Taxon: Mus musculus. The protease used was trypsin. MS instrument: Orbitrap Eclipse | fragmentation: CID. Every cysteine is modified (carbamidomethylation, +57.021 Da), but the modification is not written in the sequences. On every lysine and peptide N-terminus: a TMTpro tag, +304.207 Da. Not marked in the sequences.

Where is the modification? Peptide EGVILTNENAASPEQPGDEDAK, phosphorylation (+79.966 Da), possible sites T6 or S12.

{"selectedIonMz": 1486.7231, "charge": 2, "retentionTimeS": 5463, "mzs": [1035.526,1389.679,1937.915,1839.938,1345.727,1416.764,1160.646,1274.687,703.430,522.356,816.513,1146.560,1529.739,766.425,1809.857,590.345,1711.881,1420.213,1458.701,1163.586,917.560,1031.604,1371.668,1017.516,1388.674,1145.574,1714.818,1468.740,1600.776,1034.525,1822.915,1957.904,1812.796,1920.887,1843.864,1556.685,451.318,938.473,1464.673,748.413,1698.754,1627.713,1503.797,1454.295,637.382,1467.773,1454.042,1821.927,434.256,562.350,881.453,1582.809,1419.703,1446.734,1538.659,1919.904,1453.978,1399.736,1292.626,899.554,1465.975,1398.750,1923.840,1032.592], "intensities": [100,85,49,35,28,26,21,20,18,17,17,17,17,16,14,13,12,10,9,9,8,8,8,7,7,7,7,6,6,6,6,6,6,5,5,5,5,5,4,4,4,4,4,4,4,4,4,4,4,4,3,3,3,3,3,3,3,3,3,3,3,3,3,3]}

The modified site is S12, giving EGVILTNENAAS[Phospho]PEQPGDEDAK. For b8 at 1160.646, b10 at 1345.727 and b11 at 1416.764, S12 gives a match and placement on T6 gives none.

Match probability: 0.99
Peak identities:
m/z 1035.526: y7
m/z 1389.679: y10
m/z 1937.915: b15
m/z 1839.938: b15-H3PO4
m/z 1345.727: b10
m/z 1416.764: b11
m/z 1160.646: b8
m/z 1274.687: b9
m/z 703.430: b4
m/z 522.356: y2
m/z 816.513: b5
m/z 1146.560: y8-NH3
m/z 1529.739: y12-H3PO4
m/z 766.425: y4
m/z 1809.857: b14
m/z 590.345: b3
m/z 1711.881: b14-H3PO4
m/z 1458.701: y11-H3PO4
m/z 1163.586: y8
m/z 917.560: b6
m/z 1031.604: b7
m/z 1371.668: y10-H2O
m/z 1017.516: y7-H2O
m/z 1145.574: y8-H2O
m/z 1714.818: y14-H3PO4
m/z 1600.776: y13-H3PO4
m/z 1957.904: y16-H3PO4
m/z 1812.796: y14
m/z 1920.887: b15-NH3
m/z 1843.864: y15-H3PO4
m/z 1556.685: y11
m/z 451.318: y1
m/z 938.473: y6
m/z 748.413: y4-H2O
m/z 1698.754: y13
m/z 1627.713: y12
m/z 637.382: y3
m/z 434.256: b1
m/z 562.350: a3
m/z 881.453: y5
m/z 1538.659: y11-H2O
m/z 1919.904: b15-H2O
m/z 1399.736: b11-NH3
m/z 1292.626: y9
m/z 899.554: b6-H2O
m/z 1398.750: b11-H2O
m/z 1923.840: y15-H2O